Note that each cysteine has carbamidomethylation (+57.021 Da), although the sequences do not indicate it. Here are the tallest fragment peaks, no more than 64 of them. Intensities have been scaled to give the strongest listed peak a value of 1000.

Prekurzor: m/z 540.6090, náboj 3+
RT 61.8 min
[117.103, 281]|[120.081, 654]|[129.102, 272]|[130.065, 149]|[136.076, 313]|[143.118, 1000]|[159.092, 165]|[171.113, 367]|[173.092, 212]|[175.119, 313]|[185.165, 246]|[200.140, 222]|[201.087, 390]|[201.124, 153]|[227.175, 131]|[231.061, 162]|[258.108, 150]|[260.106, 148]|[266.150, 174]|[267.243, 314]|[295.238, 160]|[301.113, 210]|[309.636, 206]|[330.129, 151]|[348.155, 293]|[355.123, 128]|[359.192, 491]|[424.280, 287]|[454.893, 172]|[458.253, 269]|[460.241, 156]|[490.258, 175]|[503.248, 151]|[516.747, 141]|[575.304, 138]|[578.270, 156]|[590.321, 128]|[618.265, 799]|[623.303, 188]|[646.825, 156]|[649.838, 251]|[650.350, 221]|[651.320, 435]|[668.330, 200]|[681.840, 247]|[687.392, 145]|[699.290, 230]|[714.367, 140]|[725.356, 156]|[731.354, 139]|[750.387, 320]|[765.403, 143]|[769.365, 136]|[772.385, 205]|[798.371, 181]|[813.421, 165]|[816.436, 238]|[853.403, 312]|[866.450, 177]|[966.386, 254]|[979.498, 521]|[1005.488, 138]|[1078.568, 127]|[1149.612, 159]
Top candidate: AVNGEAVYETKPWR
Probability correct: 99%
Chemical formula: C73H110N20O22 | Mass error: -3.2 ppm | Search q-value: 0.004 | Neutral mass: 1618.805 Da | Peptide ends: one end was not made by the enzyme
Assignments:
y1	175.119
y3	458.253
y5	687.392
y6	816.436
y7	979.498
y7++	490.258
y8	1078.568
y9	1149.612
y9++	575.304
y11++	668.330
y12++	725.356
b2	171.113
b7-H2O	623.303
a2	143.118
int GEA	258.108
int NGE	301.113
int ETK	359.192
Y immonium	136.076
W immonium	159.092

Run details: organism=Nematostella vectensis. Enzyme used for proteolysis: trypsin. Which instrument and fragmentation? Q Exactive and HCD.